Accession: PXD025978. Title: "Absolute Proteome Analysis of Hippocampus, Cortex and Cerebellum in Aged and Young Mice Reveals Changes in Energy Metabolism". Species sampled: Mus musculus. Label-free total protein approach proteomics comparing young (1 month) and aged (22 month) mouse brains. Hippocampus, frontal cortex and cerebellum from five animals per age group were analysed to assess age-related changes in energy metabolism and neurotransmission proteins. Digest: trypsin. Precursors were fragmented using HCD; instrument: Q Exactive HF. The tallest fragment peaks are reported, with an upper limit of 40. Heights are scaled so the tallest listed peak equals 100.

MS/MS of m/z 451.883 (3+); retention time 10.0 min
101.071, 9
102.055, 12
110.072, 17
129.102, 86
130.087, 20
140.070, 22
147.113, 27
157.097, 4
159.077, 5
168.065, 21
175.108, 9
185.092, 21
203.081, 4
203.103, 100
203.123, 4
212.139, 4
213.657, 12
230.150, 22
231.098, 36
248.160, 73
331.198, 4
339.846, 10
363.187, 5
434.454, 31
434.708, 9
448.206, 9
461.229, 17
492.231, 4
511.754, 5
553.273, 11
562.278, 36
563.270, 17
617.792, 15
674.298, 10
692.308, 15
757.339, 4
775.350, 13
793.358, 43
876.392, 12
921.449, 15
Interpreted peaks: 147.113 [y1]; 248.160 [y2]; 363.187 [y3]; 492.231 [y4]; 563.270 [y5]; 692.308 [y6]; 793.358 [y7]; 921.449 [y8]; 461.229 [y8^2]; 511.754 [y9^2]; 562.278 [y10^2]; 231.098 [b2]; 129.102 [y1-18]; 130.087 [y1-17]; 230.150 [y2-18]; 674.298 [y6-18]; 775.350 [y7-18]; 553.273 [y10-18^2]; 617.792 [y11-18^2]; 203.103 [a2]; 331.198 [int TTK]; 102.055 [E immonium]
Rank 1: TETTKTEAEDTK - 0.99
Formula: C54H92N14O26
Monoisotopic mass: 1352.6307 Da
Matched intensity: 74%
Backbone bonds with an ion: 10 of 11
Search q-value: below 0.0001
From protein: Neurofilament heavy polypeptide (Nefh, P19246)
Neutral mass: 1352.627 Da
Stretches of unproven order: T1-E2